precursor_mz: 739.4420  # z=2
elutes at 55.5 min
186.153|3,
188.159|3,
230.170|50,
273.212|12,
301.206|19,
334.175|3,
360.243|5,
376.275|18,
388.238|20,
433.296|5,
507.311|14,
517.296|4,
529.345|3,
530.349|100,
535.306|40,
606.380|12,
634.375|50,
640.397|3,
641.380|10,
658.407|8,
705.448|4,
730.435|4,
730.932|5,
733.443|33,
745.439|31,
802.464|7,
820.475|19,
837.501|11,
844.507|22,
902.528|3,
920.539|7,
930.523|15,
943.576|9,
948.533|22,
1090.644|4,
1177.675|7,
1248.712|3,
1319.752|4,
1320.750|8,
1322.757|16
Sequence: (tmt)-ASFVVSQPGK(tmt)
ID confidence: almost certain
Formula: C62[13C]8H114N14[15N]2O18; Error: -0.8 ppm; Bond coverage: 9 of 9; From protein: Hemolectin (Hml, Q9U5D0); Protein positions: 2795-2804; Species: Drosophila melanogaster; Residues the ladder does not order: none
Peak labels:
* 230.170 = cleaved tag
* 273.212 = a1
* 301.206 = b1
* 334.175 = internal-SFV
* 360.243 = a2
* 376.275 = y1
* 388.238 = b2
* 433.296 = y2
* 507.311 = a3
* 517.296 = b3-H2O
* 530.349 = y3
* 535.306 = b3
* 606.380 = a4
* 634.375 = b4
* 640.397 = y4-H2O
* 641.380 = y4-NH3
* 658.407 = y4
* 705.448 = a5
* 730.435 = p-H2O(2+)
* 730.932 = p-NH3(2+)
* 733.443 = b5
* 745.439 = y5
* 802.464 = b6-H2O
* 820.475 = b6
* 844.507 = y6
* 920.539 = a7
* 930.523 = b7-H2O
* 943.576 = y7
* 948.533 = b7
* 1090.644 = y8
* 1177.675 = y9

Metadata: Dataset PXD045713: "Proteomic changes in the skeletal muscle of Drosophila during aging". Species sampled: Drosophila melanogaster. Sample details: run type: fraction series; strain: w1118; material: thorax (skeletal muscle), male; mixed conditions: age 1 week and 8 weeks; fraction: 4. The peptides come from proteins digested with trypsin. The peptide ions were fragmented by HCD; the mass spectrometer was Orbitrap Fusion.